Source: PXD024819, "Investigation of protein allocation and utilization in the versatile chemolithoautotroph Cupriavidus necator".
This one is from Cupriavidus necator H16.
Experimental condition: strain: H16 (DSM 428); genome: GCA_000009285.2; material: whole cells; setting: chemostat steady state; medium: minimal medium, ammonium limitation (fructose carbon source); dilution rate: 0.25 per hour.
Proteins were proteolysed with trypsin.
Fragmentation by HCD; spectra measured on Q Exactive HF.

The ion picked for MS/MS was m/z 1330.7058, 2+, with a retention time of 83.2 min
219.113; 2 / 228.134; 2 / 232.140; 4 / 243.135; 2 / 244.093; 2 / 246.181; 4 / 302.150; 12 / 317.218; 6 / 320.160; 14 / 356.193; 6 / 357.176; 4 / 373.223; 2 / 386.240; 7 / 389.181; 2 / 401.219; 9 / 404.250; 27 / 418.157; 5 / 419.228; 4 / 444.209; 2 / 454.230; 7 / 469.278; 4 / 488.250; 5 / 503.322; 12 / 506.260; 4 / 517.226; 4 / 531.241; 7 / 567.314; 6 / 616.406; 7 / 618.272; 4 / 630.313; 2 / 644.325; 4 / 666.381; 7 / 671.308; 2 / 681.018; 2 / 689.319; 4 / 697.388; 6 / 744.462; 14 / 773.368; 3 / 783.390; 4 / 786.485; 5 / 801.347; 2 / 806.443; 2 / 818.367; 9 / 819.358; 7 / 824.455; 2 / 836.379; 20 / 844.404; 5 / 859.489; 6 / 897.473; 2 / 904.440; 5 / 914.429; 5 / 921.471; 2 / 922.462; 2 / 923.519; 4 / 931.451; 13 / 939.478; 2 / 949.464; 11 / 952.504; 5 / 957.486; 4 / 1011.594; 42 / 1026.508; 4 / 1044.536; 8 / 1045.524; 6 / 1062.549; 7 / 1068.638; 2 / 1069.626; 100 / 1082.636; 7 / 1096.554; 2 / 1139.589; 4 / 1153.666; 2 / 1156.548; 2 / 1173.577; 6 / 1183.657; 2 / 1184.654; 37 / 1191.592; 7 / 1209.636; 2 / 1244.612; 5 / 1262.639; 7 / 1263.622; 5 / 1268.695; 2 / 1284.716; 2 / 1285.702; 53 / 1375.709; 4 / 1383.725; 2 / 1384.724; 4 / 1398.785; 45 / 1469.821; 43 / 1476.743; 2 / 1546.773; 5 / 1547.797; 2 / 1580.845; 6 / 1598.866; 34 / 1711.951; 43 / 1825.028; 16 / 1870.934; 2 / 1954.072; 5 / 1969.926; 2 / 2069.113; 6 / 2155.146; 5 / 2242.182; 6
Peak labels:
y2 +VK	246.181
y3 +A	317.218
y4 +S	404.250
y5 +V	503.322
y6 +I	616.406
y7 +Q	744.462
y8 +N[Deamidated]	859.489
y10 +PL	1069.626
y11 +D	1184.654
y12 +T	1285.702
y13 +L	1398.785
y14 +A	1469.821
y15 +E	1598.866
y16 +L	1711.951
y17 +I	1825.028
y18 +E	1954.072
y20 +SN	2155.146
y21 +S	2242.182
b2 +AF	219.113
b3 +T	320.160
b4 +V	419.228
b5 +S	506.260
b8 +SNE	836.379
b9 +I	949.464
b10 +L	1062.549
b11 +E	1191.592
b13 +AL	1375.709
y4-18	386.240
y15-18	1580.845
b3-18	302.150
b4-18	401.219
b5-18	488.250
b7-18	689.319
b8-18	818.367
b8-17	819.358
b9-18	931.451
b10-18	1044.536
b10-17	1045.524
b11-18	1173.577
b12-18	1244.612
a9	921.471
int(EI)	243.135
int(NE)	244.093
int(NEI)	357.176
int(SSNE)	418.157
int(SNEI)	444.209
int(PLN[Deamidated]Q)	454.230
int(PLN[Deamidated]QI)	567.314
int(PLN[Deamidated]QIV)	666.381
Hits:
1. AFTVSSNEILEALTDPLN[Deamidated]QIVSAVK (99%)
Calculated monoisotopic mass: 2659.3956 Da; Matched intensity: 76%; Bonds covered: 20 of 24; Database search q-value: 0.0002; Protein match: Cell shape-determining protein MreB (mreB, Q0KFF6); Order not fixed by the main ion series: A1-F2, S6-N7, P16-L17, V24-K25